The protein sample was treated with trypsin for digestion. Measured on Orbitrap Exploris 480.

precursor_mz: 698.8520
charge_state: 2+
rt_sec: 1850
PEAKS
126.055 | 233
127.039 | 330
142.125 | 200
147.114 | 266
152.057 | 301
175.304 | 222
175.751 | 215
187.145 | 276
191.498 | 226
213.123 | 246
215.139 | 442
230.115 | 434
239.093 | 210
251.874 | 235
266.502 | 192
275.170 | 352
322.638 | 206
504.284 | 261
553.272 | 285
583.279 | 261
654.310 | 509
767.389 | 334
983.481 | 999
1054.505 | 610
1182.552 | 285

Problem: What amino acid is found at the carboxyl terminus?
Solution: Residue: lysine (K).

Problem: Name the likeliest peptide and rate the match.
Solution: ITQASEITYDQK
Certainty: 99%

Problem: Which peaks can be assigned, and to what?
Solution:
147.114  y1
187.145  a2
215.139  b2
230.115  internal-TQ
275.170  y2
553.272  y4
583.279  y10-NH3++
654.310  y5
767.389  y6
983.481  y8
1054.505  y9
1182.552  y10

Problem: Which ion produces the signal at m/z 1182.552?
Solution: m/z 1182.552 represents y10, namely the last 10 residues (QASEITYDQK), charge 1+.

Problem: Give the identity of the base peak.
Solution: At m/z 983.481 the ion is y8, which denotes the last 8 residues (SEITYDQK), charge 1+.